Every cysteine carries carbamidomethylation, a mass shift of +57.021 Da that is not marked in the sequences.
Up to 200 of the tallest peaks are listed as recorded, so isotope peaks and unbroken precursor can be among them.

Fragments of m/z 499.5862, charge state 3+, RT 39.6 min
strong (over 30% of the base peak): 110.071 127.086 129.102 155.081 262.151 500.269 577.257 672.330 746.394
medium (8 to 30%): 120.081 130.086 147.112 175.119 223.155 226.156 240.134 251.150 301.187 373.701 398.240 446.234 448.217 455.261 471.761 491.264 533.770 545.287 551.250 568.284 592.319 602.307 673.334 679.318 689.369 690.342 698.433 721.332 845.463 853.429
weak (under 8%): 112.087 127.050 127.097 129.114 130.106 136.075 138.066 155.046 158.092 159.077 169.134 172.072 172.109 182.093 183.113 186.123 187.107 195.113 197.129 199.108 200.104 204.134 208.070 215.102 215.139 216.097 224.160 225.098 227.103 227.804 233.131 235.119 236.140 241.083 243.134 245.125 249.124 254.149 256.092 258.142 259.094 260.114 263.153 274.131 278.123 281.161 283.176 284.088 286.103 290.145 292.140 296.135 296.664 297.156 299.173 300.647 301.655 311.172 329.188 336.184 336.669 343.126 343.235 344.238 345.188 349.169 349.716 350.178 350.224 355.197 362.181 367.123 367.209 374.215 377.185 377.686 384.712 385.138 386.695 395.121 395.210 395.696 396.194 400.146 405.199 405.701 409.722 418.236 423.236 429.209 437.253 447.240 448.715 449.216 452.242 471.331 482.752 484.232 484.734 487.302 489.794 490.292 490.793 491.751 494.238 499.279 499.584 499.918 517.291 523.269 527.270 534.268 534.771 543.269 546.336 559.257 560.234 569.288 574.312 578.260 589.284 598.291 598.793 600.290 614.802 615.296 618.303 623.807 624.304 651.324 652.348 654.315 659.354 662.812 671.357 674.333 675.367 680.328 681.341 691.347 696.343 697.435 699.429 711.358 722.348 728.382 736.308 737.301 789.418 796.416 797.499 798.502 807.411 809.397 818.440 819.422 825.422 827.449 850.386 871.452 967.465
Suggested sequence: HLEGGGQKIEADSR
Estimated probability: 99%
Alternative assignments: none found
Mods: none; Elemental formula: C61H101N21O23; Theoretical neutral mass: 1495.7379 Da; Mass error: -0.8 ppm; Matched intensity: 29%; Bonds covered: 10 of 13; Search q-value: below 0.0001; Species: Mus musculus
Fragment annotation: 110.071 immonium H; 112.087 immonium R-NH3; 129.114 immonium R; 158.092 y1-NH3; 172.072 int(GGG); 175.119 y1; 216.097 y4-NH3++; 223.155 a2; 224.160 a2 M+1; 245.125 y2-NH3; 251.150 b2; 262.151 y2; 263.153 y2 M+1; 336.669 y6-H2O++; 362.181 b3-H2O; 377.185 y3; 395.210 b8-H2O++; 395.696 b8-NH3++; 396.194 b8-NH3++ M+1; 409.722 y7++; 448.217 y4; 449.216 y4 M+1; 452.242 b9-NH3++; 494.238 b5; 499.584 p+++; 499.918 p+++ M+1; 551.250 b6; 560.234 y5-NH3; 577.257 y5; 578.260 y5 M+1; 614.802 y12-H2O++; 618.303 b12++; 623.807 y12++; 624.304 y12++ M+1; 651.324 a7; 672.330 y6-H2O; 673.334 y6-H2O M+1; 674.333 y6-H2O M+2; 679.318 b7; 680.328 b7 M+1; 690.342 y6; 691.347 y6 M+1; 807.411 b8; 818.440 y7
Probably co-isolated: GPVGPHGPPGK, 2+, precursor 500.27. Ions: 147.112 y1; 155.081 b2; 204.134 y2; 254.149 b3; 301.187 y3; 311.172 b4; 398.240 y4; 455.261 y5; 545.287 b6; 592.319 y6; 602.307 b7; 689.369 y7; 746.394 y8; 845.463 y9; 853.429 b10

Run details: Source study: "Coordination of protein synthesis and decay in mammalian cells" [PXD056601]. Origin (species): Mus musculus. The proteins underwent trypsin digestion. How were the spectra acquired? On Orbitrap Exploris 480, using HCD.